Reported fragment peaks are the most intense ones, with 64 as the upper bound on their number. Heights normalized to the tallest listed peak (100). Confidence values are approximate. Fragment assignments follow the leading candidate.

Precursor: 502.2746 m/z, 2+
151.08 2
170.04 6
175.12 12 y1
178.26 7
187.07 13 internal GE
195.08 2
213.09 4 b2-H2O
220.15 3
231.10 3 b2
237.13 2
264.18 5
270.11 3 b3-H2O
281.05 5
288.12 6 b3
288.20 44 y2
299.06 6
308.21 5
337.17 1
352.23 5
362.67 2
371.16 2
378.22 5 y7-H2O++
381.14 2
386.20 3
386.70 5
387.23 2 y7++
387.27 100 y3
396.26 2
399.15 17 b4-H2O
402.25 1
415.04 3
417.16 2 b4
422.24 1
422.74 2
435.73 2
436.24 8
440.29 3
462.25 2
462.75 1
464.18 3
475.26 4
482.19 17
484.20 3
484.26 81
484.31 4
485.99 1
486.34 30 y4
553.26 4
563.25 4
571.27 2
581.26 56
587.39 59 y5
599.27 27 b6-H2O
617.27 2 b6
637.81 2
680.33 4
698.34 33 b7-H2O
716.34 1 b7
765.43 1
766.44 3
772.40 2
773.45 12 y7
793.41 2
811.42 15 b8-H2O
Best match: ETGETVVLR, 99%
Molecular formula: C42H74N12O16
Error: +0.1 ppm
Intensity explained: 58%
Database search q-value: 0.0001
From protein: Triple functional domain protein (TRIO, O75962)
Position in protein: 2697-2705
Organism: Homo sapiens
Observed mass: 1002.535 Da
Order not fixed by the main ion series: E1-T2

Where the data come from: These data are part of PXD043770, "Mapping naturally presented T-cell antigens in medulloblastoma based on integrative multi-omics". Taxonomy: Homo sapiens. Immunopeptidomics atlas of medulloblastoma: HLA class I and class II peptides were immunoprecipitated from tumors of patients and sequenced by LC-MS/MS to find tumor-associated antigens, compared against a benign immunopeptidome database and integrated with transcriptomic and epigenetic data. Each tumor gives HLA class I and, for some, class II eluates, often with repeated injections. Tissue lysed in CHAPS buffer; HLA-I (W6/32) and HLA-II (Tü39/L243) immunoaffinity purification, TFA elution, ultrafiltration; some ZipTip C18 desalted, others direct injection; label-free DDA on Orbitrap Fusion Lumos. Undigested sample; no protease applied. For these measurements the instrument was Orbitrap Fusion Lumos and fragmentation was done by CID.